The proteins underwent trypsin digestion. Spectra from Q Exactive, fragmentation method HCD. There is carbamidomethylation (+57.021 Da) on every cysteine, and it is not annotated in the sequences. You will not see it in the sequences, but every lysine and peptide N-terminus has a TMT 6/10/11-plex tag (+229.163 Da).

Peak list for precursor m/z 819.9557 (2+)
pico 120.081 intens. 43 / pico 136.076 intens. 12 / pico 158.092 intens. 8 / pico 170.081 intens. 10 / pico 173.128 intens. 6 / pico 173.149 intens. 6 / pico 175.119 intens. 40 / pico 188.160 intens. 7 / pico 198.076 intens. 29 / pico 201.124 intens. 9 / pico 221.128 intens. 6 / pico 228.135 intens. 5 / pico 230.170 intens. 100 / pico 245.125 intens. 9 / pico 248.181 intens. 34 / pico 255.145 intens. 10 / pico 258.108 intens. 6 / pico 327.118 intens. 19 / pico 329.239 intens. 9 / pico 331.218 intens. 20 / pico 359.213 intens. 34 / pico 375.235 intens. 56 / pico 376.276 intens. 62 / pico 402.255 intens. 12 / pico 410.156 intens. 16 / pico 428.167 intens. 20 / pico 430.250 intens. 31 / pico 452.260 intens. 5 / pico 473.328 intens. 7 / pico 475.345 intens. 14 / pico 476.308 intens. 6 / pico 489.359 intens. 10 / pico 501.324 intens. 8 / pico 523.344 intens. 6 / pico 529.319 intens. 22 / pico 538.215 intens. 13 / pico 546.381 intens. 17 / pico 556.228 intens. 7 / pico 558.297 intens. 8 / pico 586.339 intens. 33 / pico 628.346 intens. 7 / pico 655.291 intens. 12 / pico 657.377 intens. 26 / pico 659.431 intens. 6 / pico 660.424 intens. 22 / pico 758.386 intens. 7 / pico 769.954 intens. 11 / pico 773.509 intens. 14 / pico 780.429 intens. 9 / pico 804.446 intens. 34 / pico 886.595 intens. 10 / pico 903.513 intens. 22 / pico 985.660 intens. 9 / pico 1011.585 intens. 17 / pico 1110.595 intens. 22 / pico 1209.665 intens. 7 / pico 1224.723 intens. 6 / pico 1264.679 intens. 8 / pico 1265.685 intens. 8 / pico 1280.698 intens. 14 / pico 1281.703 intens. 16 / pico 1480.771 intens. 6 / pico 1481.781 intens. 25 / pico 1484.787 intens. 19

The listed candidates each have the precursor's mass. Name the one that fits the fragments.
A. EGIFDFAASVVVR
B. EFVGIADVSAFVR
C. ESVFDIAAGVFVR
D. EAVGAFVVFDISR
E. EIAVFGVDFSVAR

(D)
Tally of matched b and y ions: 5 for A, 3 for B, 3 for C, 13 for D and 3 for E.

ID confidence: 0.99
Peaks accounted for: 120.081: imm F; 158.092: y1-NH3; 173.128: internal-IS-CO; 175.119: y1; 201.124: internal-IS; 228.135: internal-AVG; 230.170: tag ion; 245.125: y2-NH3; 331.218: a1; 359.213: b1; 375.235: y3; 402.255: a2; 430.250: b2; 501.324: a3; 529.319: b3; 586.339: b4; 657.377: b5; 804.446: b6; 903.513: b7; 1110.595: y10; 1209.665: y11; 1264.679: b10; 1265.685: b10 isotope; 1280.698: y12; 1281.703: y12 isotope